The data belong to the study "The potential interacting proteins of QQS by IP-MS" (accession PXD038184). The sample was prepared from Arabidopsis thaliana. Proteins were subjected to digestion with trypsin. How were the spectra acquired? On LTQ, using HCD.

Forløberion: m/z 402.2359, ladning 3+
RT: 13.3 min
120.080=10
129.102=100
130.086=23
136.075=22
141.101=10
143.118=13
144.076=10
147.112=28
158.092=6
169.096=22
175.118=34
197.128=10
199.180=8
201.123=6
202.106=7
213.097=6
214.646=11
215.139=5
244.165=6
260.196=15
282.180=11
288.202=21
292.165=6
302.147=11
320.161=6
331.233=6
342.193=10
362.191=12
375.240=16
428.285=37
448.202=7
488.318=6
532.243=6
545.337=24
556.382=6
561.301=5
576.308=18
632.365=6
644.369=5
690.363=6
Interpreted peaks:
mz,ion
147.11,y(1) +K
260.20,y(2) +L
331.23,y(3) +A
428.29,y(4) +P
214.65,y(4)++
556.38,y(5) +K
320.16,b(2) +[Formyl]-KY
130.09,y(1)-NH3
302.15,b(2)-H2O
532.24,b(4)-H2O
129.10,a(1)
292.17,a(2)
141.10,internal PA-CO
169.10,internal PA
282.18,internal PAL
136.08,Y immonium
Top hit: [Formyl]-KYTEVKPALK (confidence 80%)
Measured neutral mass: 1203.686 Da